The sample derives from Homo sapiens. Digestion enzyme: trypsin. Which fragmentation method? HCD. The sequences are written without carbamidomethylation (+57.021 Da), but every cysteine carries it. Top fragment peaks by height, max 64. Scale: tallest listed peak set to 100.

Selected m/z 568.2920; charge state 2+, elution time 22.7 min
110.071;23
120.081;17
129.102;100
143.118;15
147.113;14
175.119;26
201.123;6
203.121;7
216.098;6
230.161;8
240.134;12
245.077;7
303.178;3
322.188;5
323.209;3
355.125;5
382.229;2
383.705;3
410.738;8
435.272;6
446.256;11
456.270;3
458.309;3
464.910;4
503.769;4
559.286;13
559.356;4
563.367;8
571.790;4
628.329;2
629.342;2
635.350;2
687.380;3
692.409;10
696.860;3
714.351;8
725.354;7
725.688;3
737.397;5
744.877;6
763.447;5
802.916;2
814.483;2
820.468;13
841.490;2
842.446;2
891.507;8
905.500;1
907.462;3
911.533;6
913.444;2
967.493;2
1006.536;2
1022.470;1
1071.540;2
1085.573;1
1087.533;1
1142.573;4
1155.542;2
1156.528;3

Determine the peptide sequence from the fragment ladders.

Since the precursor at m/z 568.2920 has charge 2+, its neutral mass is 1134.569 Da.

y ladder (C-terminus first), start = water + proton (19.018):
y1 175.119: +156.101 = R
y2 322.188: +147.069 = F
y3 435.272: +113.084 = L/I
y4 563.367: +128.095 = K
y5 692.409: +129.042 = E
y6 763.447: +71.038 = A
y7 820.468: +57.021 = G
y8 891.507: +71.039 = A
y9 1006.536: +115.029 = D
Between the last y ion and the whole peptide (MH+): 129.04 = E

Peptide: EDAGAEKIFR | calculated mass: 1134.567 Da. Note that the steps do not separate L from I.

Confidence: secure, 99%
Fragment annotation: 175.119 (y1) | 120.081 (immonium F) | 820.468 (y7) | 559.286 (p-H2O^2) | 446.256 (y8^2) | 692.409 (y5) | 563.367 (y4) | 891.507 (y8) | 410.738 (y7^2) | 245.077 (b2) | 435.272 (y3) | 763.447 (y6) | 322.188 (y2) | 355.125 (b4-H2O) | 503.769 (y9^2) | 1006.536 (y9) | 382.229 (y6^2)